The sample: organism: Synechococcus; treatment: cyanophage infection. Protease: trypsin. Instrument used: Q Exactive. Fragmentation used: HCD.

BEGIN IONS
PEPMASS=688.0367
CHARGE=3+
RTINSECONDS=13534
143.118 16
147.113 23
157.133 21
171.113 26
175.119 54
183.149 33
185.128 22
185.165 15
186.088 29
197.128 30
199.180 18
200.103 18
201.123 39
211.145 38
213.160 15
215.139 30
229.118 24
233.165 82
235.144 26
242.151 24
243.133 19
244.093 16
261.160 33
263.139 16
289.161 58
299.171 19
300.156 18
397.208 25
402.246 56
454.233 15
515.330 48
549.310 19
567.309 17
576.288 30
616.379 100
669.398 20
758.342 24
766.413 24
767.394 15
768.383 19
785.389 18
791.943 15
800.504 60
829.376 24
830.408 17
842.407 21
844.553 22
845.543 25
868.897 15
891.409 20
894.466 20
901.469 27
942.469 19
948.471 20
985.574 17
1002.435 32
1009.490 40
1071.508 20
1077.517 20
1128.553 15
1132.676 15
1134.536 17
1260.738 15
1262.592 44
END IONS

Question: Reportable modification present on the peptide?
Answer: Modified: yes (deamidation on N3).

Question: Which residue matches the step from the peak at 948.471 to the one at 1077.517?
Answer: The residue matching the gap of 129.046 is glutamate (E), residue mass 129.043.

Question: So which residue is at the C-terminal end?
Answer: Arginine [R].

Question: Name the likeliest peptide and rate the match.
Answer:
1. FLN[+0.9840]SKEDLEGQIATLLGGR 90%

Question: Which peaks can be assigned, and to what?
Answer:
ion	m/z
y1	175.119
a2	233.165
b2	261.160
y3	289.161
internal GQI	299.171
internal LEG	300.156
y4	402.246
y5	515.330
y6	616.379
y7-H2O	669.398
y8	800.504
y17 2+	901.469
b8	948.471
y10	985.574
b9	1077.517
b10	1134.536
b11	1262.592

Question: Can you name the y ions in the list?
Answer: y1, y3, y4, y5, y6, y8, y10 and y17.

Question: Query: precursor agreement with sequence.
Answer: The deviation from the calculated m/z of 688.0320 is +6.8 ppm.

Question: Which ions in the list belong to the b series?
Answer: b2, b8, b9, b10 and b11.

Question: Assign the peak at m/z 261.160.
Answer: The peak at m/z 261.160 comes from b2, that is, the first 2 residues (FL), charge 1+.